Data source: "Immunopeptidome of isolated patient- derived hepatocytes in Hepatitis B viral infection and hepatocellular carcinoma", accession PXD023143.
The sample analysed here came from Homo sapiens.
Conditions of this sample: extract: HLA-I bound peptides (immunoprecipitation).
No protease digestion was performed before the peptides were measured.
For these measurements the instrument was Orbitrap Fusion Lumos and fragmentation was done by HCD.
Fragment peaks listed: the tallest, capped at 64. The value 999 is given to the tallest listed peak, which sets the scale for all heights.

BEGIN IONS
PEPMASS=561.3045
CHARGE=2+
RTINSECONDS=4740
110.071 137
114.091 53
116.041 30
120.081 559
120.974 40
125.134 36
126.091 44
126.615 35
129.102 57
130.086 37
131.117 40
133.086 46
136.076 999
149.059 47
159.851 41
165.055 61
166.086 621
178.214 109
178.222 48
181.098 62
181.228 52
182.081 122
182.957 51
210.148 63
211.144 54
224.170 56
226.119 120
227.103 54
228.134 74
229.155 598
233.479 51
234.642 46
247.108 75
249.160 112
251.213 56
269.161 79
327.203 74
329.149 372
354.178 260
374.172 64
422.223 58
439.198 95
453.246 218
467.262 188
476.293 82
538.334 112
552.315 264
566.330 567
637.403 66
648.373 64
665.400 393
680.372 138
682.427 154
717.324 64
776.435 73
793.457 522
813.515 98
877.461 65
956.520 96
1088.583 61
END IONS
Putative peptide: LPQQVVQYF - 99%
Modified residues: none
Elemental formula: C54H80N12O14
Monoisotopic mass: 1120.5917 Da
Error: +2.5 ppm
Matched intensity: 67%
Cleavages seen: 6 of 8
From protein: Copine-2 (CPNE2, Q96FN4)
Protein positions: 527-535
Precursor neutral mass: 1120.594 Da
Stretches of unproven order: L1-P2
Marked peaks: 136.076 -> imm(Y); 166.086 -> y1; 566.330 -> b5; 120.081 -> imm(F); 793.457 -> b7; 665.400 -> b6; 329.149 -> y2; 552.315 -> PQQVV internal; 354.178 -> PQQ internal; 453.246 -> PQQV internal; 467.262 -> b4; 680.372 -> PQQVVQ internal; 226.119 -> PQ internal; 538.334 -> a5; 956.520 -> b8; 439.198 -> y3-H2O; 327.203 -> QVV internal; 228.134 -> QV internal; 776.435 -> b7-NH3; 637.403 -> a6; 648.373 -> b6-NH3; 211.144 -> b2